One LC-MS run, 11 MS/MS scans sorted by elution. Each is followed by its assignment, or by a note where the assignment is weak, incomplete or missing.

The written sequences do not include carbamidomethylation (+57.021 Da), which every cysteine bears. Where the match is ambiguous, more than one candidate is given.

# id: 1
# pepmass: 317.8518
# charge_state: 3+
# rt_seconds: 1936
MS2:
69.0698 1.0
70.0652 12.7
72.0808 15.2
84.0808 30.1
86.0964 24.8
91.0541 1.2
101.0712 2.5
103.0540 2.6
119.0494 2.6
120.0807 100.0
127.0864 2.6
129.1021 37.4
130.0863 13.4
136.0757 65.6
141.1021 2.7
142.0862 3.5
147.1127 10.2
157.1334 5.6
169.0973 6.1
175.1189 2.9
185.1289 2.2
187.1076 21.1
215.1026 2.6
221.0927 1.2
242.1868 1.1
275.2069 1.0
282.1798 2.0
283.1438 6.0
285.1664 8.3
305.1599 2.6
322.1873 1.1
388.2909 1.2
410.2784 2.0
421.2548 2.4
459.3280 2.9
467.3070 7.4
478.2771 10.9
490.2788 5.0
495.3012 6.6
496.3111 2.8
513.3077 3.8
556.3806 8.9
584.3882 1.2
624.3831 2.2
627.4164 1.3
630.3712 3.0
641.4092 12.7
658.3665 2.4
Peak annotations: 147.1127: y1 | 584.3882: y5 | 641.4092: y6 | 129.1021: y1-H2O | 130.0863: y1-NH3 | 242.1868: y2-H2O | 624.3831: y6-NH3 | 283.1438: a2 | 221.0927: YG internal | 285.1664: GAR internal | 70.0652: imm. P | 84.0808: imm. K-NH3 | 86.0964: imm. L/I | 120.0807: imm. F | 136.0757: imm. Y
Proposed sequence: FYGARPLK [0.90]

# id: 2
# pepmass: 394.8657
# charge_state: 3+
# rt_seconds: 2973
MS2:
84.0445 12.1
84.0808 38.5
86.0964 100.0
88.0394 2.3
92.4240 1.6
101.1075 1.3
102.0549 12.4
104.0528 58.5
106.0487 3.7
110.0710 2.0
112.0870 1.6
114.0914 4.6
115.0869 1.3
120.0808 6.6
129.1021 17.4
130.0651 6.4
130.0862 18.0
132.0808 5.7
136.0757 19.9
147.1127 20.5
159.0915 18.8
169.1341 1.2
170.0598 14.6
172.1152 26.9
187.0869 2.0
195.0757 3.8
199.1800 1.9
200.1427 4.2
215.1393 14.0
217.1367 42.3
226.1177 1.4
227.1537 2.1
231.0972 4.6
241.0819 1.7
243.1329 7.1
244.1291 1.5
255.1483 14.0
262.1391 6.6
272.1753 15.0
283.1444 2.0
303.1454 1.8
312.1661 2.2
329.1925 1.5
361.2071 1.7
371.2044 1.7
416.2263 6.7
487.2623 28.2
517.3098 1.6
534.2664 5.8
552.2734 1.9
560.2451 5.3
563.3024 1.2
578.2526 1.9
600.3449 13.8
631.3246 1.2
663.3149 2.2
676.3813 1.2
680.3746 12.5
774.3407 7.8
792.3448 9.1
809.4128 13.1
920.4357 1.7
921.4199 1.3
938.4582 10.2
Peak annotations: 147.1127: y1 | 262.1391: y2 | 361.2071: y3 | 517.3098: y4 | 680.3746: y5 | 809.4128: y6 | 938.4582: y7 | 129.1021: y1-H2O | 130.0862: y1-NH3 | 244.1291: y2-H2O | 920.4357: y7-H2O | 921.4199: y7-NH3 | 217.1367: a2 | 215.1393: IE-CO internal | 243.1329: IE internal | 534.2664: YRVD internal | 578.2526: EEYR internal | 84.0445: imm. E-H2O | 84.0808: imm. K-NH3 | 86.0964: imm. L/I | 88.0394: imm. D | 101.1075: imm. K | 102.0549: imm. E | 104.0528: imm. M | 112.0870: imm. R-NH3 | 136.0757: imm. Y
Proposed sequence: MIEEYRVDK [0.99]
Looks chimeric with: WLASGPR/2 at m/z 393.72, with 329.1925: y3 | 371.2044: b3 | 416.2263: y4 | 487.2623: y5 | 600.3449: y6

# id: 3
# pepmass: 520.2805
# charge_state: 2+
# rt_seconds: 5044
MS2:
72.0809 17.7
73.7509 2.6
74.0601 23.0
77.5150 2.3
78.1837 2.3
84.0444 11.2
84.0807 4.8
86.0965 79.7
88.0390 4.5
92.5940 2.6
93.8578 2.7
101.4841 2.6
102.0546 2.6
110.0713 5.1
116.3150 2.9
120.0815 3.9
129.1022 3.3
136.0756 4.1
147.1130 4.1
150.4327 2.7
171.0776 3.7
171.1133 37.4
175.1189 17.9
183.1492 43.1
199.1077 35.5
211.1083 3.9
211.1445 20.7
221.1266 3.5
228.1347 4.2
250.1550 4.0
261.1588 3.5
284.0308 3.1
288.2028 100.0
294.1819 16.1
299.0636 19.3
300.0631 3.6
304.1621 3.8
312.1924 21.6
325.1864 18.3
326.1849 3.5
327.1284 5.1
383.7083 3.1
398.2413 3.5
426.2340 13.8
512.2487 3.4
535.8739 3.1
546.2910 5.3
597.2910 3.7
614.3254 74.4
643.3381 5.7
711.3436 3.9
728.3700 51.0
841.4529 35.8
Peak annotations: 175.1189: y1 | 288.2028: y2 | 614.3254: y5 | 728.3700: y6 | 841.4529: y7 | 199.1077: b2 | 312.1924: b3 | 426.2340: b4 | 711.3436: y6-NH3 | 294.1819: b3-H2O | 74.0601: a1 | 171.1133: a2 | 398.2413: a4 | 183.1492: PL-CO internal | 211.1445: PL internal | 228.1347: LN internal | 325.1864: PLN internal | 327.1284: PND internal | 86.0965: imm. L/I | 88.0390: imm. D
Proposed sequence: TPLNPNDLR [0.50] or TPINPNDLR [0.50]

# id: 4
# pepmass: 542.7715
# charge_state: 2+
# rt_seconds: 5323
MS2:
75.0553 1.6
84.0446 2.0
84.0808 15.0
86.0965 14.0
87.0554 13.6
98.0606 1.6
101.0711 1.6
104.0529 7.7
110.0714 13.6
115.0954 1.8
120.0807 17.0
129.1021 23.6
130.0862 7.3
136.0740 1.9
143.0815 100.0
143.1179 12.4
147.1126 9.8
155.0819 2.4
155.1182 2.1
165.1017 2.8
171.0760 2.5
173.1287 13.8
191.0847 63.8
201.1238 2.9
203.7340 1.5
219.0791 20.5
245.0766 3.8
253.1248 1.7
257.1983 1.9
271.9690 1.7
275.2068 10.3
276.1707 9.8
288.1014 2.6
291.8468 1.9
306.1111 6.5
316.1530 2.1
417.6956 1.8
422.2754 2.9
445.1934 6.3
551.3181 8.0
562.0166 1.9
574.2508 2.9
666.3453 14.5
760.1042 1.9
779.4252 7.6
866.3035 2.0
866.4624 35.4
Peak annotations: 147.1126: y1 | 275.2068: y2 | 422.2754: y3 | 551.3181: y4 | 666.3453: y5 | 779.4252: y6 | 866.4624: y7 | 219.0791: b2 | 306.1111: b3 | 129.1021: y1-H2O | 130.0862: y1-NH3 | 257.1983: y2-H2O | 288.1014: b3-H2O | 191.0847: a2 | 173.1287: SI-CO internal | 201.1238: SI internal | 245.0766: DE internal | 276.1707: FK internal | 445.1934: SIDE internal | 84.0446: imm. E-H2O | 84.0808: imm. K-NH3 | 86.0965: imm. L/I | 104.0529: imm. M | 120.0807: imm. F
Proposed sequence: SMSIDEFKK [0.99]

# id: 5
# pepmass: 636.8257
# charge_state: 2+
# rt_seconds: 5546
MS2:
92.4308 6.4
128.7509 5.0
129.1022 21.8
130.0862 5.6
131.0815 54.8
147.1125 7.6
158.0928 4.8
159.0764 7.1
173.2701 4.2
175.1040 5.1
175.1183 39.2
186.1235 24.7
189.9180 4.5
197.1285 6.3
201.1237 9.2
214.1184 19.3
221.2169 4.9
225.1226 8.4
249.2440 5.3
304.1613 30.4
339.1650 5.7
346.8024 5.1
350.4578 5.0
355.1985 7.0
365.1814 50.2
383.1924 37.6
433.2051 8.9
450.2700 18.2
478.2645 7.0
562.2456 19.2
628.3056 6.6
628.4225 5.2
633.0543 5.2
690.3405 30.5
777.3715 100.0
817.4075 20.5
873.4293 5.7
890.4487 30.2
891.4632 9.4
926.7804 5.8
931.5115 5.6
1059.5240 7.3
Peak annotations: 175.1183: y1 | 304.1613: y2 | 433.2051: y3 | 562.2456: y4 | 690.3405: y5 | 777.3715: y6 | 890.4487: y7 | 225.1226: b2 | 383.1924: b4 | 158.0928: y1-NH3 | 873.4293: y7-NH3 | 365.1814: b4-H2O | 478.2645: b5-H2O | 197.1285: a2 | 355.1985: a4 | 628.3056: p-NH3++ | 131.0815: GT-CO internal | 159.0764: GT internal | 201.1237: IS internal
Proposed sequence: (pyro)-QLGTISKEEER [0.99]

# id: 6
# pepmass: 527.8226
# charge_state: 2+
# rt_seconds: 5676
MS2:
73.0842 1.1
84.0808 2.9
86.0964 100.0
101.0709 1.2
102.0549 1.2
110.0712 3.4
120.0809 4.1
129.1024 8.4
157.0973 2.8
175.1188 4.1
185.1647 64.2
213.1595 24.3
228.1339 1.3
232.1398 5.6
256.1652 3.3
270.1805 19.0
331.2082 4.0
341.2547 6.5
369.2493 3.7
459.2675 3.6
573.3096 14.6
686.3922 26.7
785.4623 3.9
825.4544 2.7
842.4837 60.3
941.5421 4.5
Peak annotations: 175.1188: y1 | 232.1398: y2 | 331.2082: y3 | 459.2675: y4 | 573.3096: y5 | 686.3922: y6 | 785.4623: y7 | 842.4837: y8 | 213.1595: b2 | 270.1805: b3 | 369.2493: b4 | 825.4544: y8-NH3 | 185.1647: a2 | 341.2547: a4 | 129.1024: VG-CO internal | 157.0973: VG internal | 228.1339: IN internal | 256.1652: VGV internal | 86.0964: imm. L/I | 101.0709: imm. Q
Proposed sequence: IVGVINQVGR [0.99]

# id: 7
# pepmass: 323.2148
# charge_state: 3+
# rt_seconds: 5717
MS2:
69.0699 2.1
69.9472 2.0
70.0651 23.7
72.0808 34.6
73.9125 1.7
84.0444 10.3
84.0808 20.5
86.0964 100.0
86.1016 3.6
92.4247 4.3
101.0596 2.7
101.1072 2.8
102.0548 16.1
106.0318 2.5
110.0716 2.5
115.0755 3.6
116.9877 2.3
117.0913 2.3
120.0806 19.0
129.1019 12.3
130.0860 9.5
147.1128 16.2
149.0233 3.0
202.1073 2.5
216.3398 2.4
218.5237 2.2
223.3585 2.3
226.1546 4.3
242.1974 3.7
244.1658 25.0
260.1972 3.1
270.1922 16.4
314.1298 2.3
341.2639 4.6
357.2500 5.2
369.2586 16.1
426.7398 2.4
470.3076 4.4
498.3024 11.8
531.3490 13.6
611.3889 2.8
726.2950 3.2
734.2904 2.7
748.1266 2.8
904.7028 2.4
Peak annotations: 147.1128: y1 | 244.1658: y2 | 357.2500: y3 | 270.1922: b2 | 369.2586: b3 | 498.3024: b4 | 611.3889: b5 | 129.1019: y1-H2O | 130.0860: y1-NH3 | 226.1546: y2-H2O | 242.1974: a2 | 341.2639: a3 | 470.3076: a4 | 70.0651: imm. P | 72.0808: imm. V | 84.0444: imm. E-H2O | 84.0808: imm. K-NH3 | 86.0964: imm. L/I | 101.1072: imm. K | 102.0548: imm. E
Proposed sequence: RLVEILPK [0.99]

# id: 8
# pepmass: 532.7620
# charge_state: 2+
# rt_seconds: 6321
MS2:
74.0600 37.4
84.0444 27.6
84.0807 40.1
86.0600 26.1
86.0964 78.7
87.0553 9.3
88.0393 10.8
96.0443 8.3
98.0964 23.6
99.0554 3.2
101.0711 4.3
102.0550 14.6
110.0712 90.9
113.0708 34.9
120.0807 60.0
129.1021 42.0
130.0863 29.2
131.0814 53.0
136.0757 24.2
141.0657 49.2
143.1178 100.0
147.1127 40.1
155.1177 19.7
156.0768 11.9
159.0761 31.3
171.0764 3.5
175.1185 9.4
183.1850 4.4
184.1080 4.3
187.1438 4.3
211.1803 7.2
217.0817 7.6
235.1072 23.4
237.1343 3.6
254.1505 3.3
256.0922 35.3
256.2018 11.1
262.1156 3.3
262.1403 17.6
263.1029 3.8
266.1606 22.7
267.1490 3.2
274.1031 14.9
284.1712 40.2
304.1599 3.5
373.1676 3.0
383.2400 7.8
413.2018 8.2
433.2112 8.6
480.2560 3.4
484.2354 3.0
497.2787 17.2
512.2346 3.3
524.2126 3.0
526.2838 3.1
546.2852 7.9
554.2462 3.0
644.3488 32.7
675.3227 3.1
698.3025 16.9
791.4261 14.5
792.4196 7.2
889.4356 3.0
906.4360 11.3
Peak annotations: 147.1127: y1 | 284.1712: y2 | 383.2400: y3 | 497.2787: y4 | 644.3488: y5 | 791.4261: y6 | 159.0761: b2 | 274.1031: b3 | 129.1021: y1-H2O | 130.0863: y1-NH3 | 266.1606: y2-H2O | 480.2560: y4-NH3 | 141.0657: b2-H2O | 256.0922: b3-H2O | 131.0814: a2 | 217.0817: TD internal | 235.1072: DF-CO internal | 237.1343: VH internal | 263.1029: DF internal | 524.2126: DFFN internal | 74.0600: imm. T | 84.0807: imm. K-NH3 | 87.0553: imm. N | 88.0393: imm. D | 110.0712: imm. H | 120.0807: imm. F
Proposed sequence: GTDFFNVHK [0.99]

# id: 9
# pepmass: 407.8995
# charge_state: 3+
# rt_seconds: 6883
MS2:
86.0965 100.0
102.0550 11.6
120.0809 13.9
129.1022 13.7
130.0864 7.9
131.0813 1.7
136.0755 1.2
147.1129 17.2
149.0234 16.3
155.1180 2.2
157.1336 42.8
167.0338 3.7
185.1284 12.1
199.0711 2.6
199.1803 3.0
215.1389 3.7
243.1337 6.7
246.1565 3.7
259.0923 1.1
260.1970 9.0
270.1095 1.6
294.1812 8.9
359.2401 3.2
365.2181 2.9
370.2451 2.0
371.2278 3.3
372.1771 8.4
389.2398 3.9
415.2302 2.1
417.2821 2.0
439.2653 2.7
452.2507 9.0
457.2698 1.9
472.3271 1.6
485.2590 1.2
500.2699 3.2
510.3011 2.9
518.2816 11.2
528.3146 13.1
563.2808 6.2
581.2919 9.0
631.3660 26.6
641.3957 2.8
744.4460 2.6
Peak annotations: 147.1129: y1 | 294.1812: y2 | 365.2181: y3 | 452.2507: y4 | 581.2919: y5 | 370.2451: b3 | 528.3146: b5 | 641.3957: b6 | 129.1022: y1-H2O | 130.0864: y1-NH3 | 563.2808: y5-H2O | 120.0809: b2-H2O++ | 439.2653: b4-H2O | 510.3011: b5-H2O | 157.1336: AL-CO internal | 185.1284: AL internal | 215.1389: LE-CO internal | 243.1337: LE internal | 86.0965: imm. L/I | 102.0550: imm. E
Proposed sequence: KQISALESAFK [0.99]

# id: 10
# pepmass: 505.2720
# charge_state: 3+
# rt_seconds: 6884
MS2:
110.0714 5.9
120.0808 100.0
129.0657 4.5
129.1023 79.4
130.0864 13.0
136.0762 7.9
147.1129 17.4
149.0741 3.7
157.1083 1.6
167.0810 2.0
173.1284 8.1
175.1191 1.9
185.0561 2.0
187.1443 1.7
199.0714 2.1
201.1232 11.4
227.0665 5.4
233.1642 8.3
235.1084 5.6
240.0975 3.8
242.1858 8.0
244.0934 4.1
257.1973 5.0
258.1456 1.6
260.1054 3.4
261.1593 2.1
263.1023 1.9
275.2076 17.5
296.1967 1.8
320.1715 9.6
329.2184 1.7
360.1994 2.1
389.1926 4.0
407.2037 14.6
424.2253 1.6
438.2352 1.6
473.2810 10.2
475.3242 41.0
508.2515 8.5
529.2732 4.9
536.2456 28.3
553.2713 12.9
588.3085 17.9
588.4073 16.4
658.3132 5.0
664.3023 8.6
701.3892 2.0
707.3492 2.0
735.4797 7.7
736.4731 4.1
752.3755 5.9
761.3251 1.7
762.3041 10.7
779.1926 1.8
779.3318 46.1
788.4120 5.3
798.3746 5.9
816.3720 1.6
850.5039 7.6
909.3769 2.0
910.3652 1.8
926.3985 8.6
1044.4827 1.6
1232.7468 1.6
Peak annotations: 147.1129: y1 | 275.2076: y2 | 475.3242: y4 | 588.4073: y5 | 735.4797: y6 | 850.5039: y7 | 320.1715: b2 | 407.2037: b3 | 536.2456: b4 | 664.3023: b5 | 779.3318: b6 | 926.3985: b7 | 129.1023: y1-H2O | 130.0864: y1-NH3 | 257.1973: y2-H2O | 389.1926: b3-H2O | 761.3251: b6-H2O | 762.3041: b6-NH3 | 909.3769: b7-NH3 | 508.2515: a4 | 173.1284: IS-CO internal | 201.1232: IS internal | 233.1642: FI-CO internal | 235.1084: DF-CO internal | 242.1858: LK internal | 244.0934: QD internal | 261.1593: FI internal | 263.1023: DF internal | 329.2184: SLK internal | 120.0808: imm. F | 136.0762: imm. Y
Proposed sequence: RYSEQDFISLKK [0.99]

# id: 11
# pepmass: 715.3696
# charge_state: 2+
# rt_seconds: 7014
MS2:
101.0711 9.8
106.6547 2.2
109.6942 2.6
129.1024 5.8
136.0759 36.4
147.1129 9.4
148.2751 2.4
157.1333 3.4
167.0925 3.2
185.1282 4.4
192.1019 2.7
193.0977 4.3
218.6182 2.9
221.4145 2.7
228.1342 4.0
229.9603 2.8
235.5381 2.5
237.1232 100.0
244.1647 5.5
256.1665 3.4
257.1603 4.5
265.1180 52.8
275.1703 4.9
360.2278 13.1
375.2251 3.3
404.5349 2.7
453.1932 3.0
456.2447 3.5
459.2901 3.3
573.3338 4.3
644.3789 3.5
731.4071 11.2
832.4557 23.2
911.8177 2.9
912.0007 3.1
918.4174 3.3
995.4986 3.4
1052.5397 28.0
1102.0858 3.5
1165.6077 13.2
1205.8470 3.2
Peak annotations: 147.1129: y1 | 275.1703: y2 | 459.2901: y4 | 573.3338: y5 | 644.3789: y6 | 731.4071: y7 | 832.4557: y8 | 995.4986: y9 | 1052.5397: y10 | 1165.6077: y11 | 265.1180: b2 | 129.1024: y1-H2O | 257.1603: y2-H2O | 237.1232: a2 | 157.1333: AI-CO internal | 185.1282: AI internal | 101.0711: imm. Q | 136.0759: imm. Y
Proposed sequence: TYLGYTSANAIQK [0.99]

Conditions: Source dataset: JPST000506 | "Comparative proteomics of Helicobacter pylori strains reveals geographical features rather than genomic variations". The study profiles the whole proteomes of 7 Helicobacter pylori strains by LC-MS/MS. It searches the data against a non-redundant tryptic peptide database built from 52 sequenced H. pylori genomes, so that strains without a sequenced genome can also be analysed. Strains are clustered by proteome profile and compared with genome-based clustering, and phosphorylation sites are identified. The sample: organism: Helicobacter pylori. Proteolytic enzyme: trypsin.